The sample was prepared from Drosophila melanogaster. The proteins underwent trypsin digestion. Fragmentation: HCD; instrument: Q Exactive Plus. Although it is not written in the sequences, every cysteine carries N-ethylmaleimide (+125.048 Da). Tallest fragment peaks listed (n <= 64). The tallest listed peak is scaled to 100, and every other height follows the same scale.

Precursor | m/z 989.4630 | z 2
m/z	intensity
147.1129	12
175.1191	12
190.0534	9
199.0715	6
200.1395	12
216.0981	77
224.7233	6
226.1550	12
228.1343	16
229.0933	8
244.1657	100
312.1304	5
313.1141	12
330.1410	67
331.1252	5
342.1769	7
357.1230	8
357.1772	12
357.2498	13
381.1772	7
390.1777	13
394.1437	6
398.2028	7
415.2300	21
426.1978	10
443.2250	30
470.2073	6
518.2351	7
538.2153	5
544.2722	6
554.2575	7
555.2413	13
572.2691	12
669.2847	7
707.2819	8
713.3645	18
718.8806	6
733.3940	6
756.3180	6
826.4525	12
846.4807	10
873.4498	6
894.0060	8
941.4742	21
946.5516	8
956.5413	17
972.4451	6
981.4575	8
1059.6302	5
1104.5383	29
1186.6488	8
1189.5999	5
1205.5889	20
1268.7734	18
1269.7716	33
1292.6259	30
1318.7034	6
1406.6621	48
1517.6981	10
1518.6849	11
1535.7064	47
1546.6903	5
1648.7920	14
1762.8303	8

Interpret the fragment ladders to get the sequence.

With a charge of 2+, the precursor at m/z 989.4630 amounts to 1976.911 Da as a neutral molecule.

The y series goes from the C-terminus, and its starting value is water plus a proton (19.018):
y1 147.1129: +128.0951 = K
y2 244.1657: +97.0528 = P
y3 357.2498: +113.0841 = L/I
y5 713.3645: +356.1147 = a gap consistent with C(+125.05) + Q
y6 826.4525: +113.0880 = L/I
y7 941.4742: +115.0217 = D
y8 1104.5383: +163.0641 = Y
y9 1205.5889: +101.0506 = T
y10 1292.6259: +87.0370 = S
y11 1406.6621: +114.0362 = N
y12 1535.7064: +129.0443 = E
y13 1648.7920: +113.0856 = L/I
y14 1762.8303: +114.0383 = N
Remainder from the last y ion to MH+: 215.09 = a gap consistent with N + T, or Q + S

The b series is read from the N-terminus and starts from a proton (1.007):
b2 216.0981: +215.0908 = a gap consistent with N + T, or Q + S
b3 330.1410: +114.0429 = N
b4 443.2250: +113.0840 = L/I
b5 572.2691: +129.0441 = E

Sequence with mass gaps: [215.0908 Da]NLENSTYDL[356.1147 Da]LPK. I and L are not distinguished.

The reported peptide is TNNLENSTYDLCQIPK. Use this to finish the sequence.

215.0908: TN, 215.091 by calculation
356.1147: C[+125.0477]Q, 356.115 by calculation
The peptide's calculated mass is 1976.915 Da.

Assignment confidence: 0.99
Peak assignments:
| m/z | ion |
|---|---|
| 147.1129 | y_1 |
| 199.0715 | b_2-NH3 |
| 200.1395 | internal-NL-CO |
| 216.0981 | b_2 |
| 226.1550 | y_2-H2O |
| 228.1343 | internal-NL |
| 229.0933 | internal-NN |
| 244.1657 | y_2 |
| 312.1304 | b_3-H2O |
| 313.1141 | b_3-NH3 |
| 330.1410 | b_3 |
| 331.1252 | internal-ENS |
| 342.1769 | internal-NNL |
| 357.1230 | internal-CQ |
| 357.1772 | internal-NLE |
| 357.2498 | y_3 |
| 415.2300 | a_4 |
| 426.1978 | b_4-NH3 |
| 443.2250 | b_4 |
| 470.2073 | internal-LCQ |
| 544.2722 | a_5 |
| 554.2575 | b_5-H2O |
| 555.2413 | b_5-NH3 |
| 572.2691 | b_5 |
| 669.2847 | b_6-NH3 |
| 713.3645 | y_5 |
| 756.3180 | b_7-NH3 |
| 826.4525 | y_6 |
| 941.4742 | y_7 |
| 1104.5383 | y_8 |
| 1205.5889 | y_9 |
| 1292.6259 | y_10 |
| 1406.6621 | y_11 |
| 1517.6981 | y_12-H2O |
| 1518.6849 | y_12-NH3 |
| 1535.7064 | y_12 |
| 1648.7920 | y_13 |
| 1762.8303 | y_14 |